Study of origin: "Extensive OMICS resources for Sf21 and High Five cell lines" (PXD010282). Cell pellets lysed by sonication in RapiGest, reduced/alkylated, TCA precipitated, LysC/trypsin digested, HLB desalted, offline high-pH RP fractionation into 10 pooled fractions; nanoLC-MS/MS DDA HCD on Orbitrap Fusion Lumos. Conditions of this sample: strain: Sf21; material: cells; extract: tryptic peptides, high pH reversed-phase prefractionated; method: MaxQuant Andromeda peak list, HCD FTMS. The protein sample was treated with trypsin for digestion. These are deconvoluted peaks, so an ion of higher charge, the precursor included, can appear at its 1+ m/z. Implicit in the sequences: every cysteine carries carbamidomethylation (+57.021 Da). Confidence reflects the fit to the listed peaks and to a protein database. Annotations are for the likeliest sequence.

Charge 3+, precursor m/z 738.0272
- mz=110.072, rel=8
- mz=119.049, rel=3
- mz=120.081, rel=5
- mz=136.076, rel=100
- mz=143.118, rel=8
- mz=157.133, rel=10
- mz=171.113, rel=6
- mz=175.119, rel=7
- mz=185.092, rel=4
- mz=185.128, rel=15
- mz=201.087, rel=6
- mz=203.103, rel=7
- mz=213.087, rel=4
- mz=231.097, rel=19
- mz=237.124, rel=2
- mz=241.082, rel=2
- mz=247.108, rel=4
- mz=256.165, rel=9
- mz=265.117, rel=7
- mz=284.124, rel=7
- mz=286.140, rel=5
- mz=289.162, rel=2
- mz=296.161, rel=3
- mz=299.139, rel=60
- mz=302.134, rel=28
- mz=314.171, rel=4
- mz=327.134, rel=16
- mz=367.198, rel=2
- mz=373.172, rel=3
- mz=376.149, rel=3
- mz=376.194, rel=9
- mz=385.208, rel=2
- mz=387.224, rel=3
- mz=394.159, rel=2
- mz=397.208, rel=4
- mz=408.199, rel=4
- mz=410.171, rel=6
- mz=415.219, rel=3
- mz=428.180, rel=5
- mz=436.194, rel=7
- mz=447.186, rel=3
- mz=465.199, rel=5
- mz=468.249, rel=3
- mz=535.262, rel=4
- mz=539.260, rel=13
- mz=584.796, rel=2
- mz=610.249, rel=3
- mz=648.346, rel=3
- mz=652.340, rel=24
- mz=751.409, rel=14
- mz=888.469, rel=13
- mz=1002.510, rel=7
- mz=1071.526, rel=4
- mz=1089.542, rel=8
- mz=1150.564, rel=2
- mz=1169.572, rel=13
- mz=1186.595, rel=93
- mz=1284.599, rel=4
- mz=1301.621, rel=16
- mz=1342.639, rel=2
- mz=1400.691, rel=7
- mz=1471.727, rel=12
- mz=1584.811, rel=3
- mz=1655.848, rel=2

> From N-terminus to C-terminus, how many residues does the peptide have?
The peptide has 19 residues.

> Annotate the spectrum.
175.119  y1
289.162  y2
376.194  y3
539.260  y4
652.340  y5
751.409  y6
888.469  y7
1002.510  y8
1089.542  y9
1186.595  y10
1301.621  y11
1400.691  y12
1471.727  y13
1584.811  y14
1655.848  y15
327.134  b2
428.180  b3
1071.526  y9-H2O
1169.572  y10-NH3
584.796  y10-H2O²⁺
1284.599  y11-NH3
410.171  b3-H2O
610.249  b5-H2O
299.139  a2
143.118  internal AV-CO
157.133  internal AI-CO
171.113  internal AV
185.092  internal PS
185.128  internal AI
201.087  internal EA
203.103  internal TE-CO
213.087  internal DP
231.097  internal TE
237.124  internal YT-CO
247.108  internal YT-H2O
256.165  internal AIA
265.117  internal YT
284.124  internal TEA-H2O
286.140  internal AVD
296.161  internal EAI-H2O
302.134  internal TEA
314.171  internal EAI
376.149  internal YTE-H2O
385.208  internal EAIA
394.159  internal YTE
415.219  internal TEAI
436.194  internal PSNH
465.199  internal YTEA
535.262  internal PSNHV
648.346  internal PSNHVL
110.072  imm(H)
136.076  imm(Y)

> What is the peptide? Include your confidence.
* YYTEAIAVDPSNHVLYSNR, probability 0.99

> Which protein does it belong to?
Stress-induced-phosphoprotein 1 (LOC118265050, A0A9R0CYE0, Spodoptera frugiperda), residues 26 to 44; number of other genes with the same peptide: 1.

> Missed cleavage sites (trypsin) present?
The peptide contains none.

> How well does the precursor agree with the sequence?
Against the calculated m/z of 738.0272, the error is +0.1 ppm.